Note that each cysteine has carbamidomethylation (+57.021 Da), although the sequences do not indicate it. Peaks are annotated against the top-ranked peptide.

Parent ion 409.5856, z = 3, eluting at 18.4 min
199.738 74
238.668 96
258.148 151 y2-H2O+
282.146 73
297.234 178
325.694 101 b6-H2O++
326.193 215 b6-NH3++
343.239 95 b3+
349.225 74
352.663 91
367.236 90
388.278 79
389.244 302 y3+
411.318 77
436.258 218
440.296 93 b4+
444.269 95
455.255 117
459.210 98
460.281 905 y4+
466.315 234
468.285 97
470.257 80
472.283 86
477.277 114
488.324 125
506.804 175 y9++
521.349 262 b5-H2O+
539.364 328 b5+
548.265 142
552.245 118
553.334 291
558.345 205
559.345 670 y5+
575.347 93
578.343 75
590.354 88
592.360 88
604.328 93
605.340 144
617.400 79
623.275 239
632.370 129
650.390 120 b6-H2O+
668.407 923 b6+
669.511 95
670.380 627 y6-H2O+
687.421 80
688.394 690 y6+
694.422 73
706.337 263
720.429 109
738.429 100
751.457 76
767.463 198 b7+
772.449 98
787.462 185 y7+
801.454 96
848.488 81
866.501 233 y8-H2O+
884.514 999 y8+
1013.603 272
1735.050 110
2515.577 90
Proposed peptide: TLKPVEVALEK (prob. 0.99)
PTMs: none | Chemical formula: C56H99N13O17 | Monoisotopic mass: 1225.7282 Da | Error: +5.5 ppm | Explained intensity: 57% | Bond coverage: 7 of 10 | Observed mass: 1225.735 Da | Order not fixed by the main ion series: T1-L2, L9-K11

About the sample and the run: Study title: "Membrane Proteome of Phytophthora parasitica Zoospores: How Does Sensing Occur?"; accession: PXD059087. Sample from Phytophthora nicotianae. Experimental condition: material: zoospore flagella membrane fraction; time: zoospore stage; medium: V8 liquid medium, then 2% water agar for 7 days, zoospores released in water; extract: membrane-enriched (Mem-PER), SDS-PAGE gel band in-gel tryptic digest. The proteins had been digested by trypsin. The measurements were made on timsTOF Pro.